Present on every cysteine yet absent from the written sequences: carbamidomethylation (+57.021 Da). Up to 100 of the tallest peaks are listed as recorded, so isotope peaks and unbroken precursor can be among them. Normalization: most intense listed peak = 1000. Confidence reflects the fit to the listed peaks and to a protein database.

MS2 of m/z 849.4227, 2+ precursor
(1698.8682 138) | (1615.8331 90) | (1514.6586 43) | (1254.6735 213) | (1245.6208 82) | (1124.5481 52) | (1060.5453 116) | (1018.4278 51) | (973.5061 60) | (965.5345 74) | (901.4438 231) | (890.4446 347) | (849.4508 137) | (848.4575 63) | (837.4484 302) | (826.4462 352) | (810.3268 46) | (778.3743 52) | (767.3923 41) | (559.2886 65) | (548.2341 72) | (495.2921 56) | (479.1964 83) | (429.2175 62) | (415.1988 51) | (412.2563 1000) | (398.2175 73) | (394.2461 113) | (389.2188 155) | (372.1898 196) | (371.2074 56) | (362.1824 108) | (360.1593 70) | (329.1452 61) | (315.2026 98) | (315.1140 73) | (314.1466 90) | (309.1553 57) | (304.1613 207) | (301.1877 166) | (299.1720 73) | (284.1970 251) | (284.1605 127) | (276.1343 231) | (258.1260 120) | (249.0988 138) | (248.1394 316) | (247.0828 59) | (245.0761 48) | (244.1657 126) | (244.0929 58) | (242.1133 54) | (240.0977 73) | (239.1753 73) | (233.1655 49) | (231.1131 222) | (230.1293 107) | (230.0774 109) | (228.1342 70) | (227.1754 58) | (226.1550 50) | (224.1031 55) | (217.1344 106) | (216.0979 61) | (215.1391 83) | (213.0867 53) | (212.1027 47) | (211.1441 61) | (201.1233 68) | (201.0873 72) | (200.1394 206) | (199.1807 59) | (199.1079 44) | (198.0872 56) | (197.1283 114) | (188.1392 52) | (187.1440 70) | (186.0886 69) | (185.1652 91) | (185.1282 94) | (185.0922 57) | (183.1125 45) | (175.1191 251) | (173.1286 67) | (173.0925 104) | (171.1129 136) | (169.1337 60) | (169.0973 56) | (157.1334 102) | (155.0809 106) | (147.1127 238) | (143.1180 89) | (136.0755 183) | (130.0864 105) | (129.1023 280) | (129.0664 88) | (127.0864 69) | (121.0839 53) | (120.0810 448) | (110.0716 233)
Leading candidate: QFLGQSFPSFM(ox)PPAK, probability 99%
Chemical formula: C80H116N18O21S
Calculated monoisotopic mass: 1696.8283 Da
Intensity explained: 41%
Interpreted peaks:
mz,ion
147.1127,y1
315.2026,y3
412.2563,y4
559.2886,y5
890.4446,y8
1124.5481,y10
276.1343,b2
389.2188,b3
129.1023,y1-H2O
130.0864,y1-NH3
200.1394,y2-H2O
201.1233,y2-NH3
394.2461,y4-H2O
495.2921,y5-CH4SO
826.4462,y8-CH4SO
1060.5453,y10-CH4SO
1245.6208,y12-CH4SO
258.1260,b2-H2O
371.2074,b3-H2O
372.1898,b3-NH3
429.2175,b4-NH3
248.1394,a2
299.1720,internal LGQ
479.1964,internal PSFM(ox)
120.0810,Imm-F
121.0839,Imm-F+i

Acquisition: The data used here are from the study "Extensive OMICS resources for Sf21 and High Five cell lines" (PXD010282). Organisms in this study: Spodoptera frugiperda and Trichoplusia ni. Sample conditions: strain: Sf21; material: cells; extract: tryptic peptides, high pH reversed-phase prefractionated; method: MaxQuant Andromeda peak list, HCD FTMS. The peptides result from digestion with trypsin. Note that fragments of known charge are reported as if singly charged.